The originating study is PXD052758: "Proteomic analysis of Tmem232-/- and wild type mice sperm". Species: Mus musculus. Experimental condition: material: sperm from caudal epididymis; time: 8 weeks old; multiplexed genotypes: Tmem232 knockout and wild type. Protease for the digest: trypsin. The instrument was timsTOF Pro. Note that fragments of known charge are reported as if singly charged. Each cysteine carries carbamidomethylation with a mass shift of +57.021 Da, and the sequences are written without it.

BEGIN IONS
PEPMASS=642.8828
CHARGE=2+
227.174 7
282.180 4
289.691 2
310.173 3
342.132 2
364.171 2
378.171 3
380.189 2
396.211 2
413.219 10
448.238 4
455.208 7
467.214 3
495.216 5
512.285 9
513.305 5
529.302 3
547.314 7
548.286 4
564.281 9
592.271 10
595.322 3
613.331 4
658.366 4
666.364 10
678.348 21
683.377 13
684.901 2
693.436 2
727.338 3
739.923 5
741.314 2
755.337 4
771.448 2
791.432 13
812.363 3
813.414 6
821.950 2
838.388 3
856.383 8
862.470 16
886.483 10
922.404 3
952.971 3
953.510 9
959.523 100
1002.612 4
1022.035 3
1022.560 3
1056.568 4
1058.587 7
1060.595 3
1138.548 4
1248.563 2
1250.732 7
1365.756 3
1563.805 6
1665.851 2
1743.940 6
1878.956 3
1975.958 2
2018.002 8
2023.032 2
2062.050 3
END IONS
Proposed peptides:
1) ILVPALMVTAEK (99%)
Mods: none
Calculated monoisotopic mass: 1283.7523 Da
Error: -1.0 ppm
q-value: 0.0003
Protein's organism: Mus musculus
Measured neutral mass: 1283.751 Da
Order taken from the database: T9-K12
Identified fragments: b(2) at 227.174; internal-PAL at 282.180; internal-PALM at 413.219; y(4) at 448.238; y(5)-H2O at 529.302; y(5) at 547.314; y(6) at 678.348; y(7) at 791.432; y(8) at 862.470; y(9) at 959.523; y(10) at 1058.587